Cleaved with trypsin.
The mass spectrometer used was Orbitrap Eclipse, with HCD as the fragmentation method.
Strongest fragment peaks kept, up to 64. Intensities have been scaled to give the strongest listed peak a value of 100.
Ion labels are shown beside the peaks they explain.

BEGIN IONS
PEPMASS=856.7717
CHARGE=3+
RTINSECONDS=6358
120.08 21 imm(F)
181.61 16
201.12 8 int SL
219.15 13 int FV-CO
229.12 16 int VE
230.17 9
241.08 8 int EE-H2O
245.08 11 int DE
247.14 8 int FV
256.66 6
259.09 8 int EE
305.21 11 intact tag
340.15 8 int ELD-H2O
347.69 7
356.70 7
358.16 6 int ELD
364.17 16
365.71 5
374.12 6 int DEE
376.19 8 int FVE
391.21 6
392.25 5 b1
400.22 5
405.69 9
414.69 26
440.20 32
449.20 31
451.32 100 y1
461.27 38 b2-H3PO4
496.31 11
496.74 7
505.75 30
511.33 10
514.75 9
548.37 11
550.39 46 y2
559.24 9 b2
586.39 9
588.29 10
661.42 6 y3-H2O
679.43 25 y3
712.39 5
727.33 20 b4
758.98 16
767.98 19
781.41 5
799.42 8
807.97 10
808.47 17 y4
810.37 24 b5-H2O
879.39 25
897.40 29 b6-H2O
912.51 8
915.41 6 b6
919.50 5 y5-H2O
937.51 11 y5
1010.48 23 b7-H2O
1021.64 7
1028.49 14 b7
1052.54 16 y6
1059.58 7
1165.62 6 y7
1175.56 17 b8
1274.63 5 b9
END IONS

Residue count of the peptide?
The peptide has 17 residues.

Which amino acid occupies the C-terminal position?
Residue: lysine (K).

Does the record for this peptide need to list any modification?
Yes. What should be reported: a TMTpro tag on the N-terminus, phosphorylation on S2 and a TMTpro tag on K17.

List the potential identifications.
(tmtpro)-SS(ph)PATSLFVELDEEEVK(tmtpro) (98%)

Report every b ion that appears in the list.
b1, b2, b4, b6, b7, b8 and b9.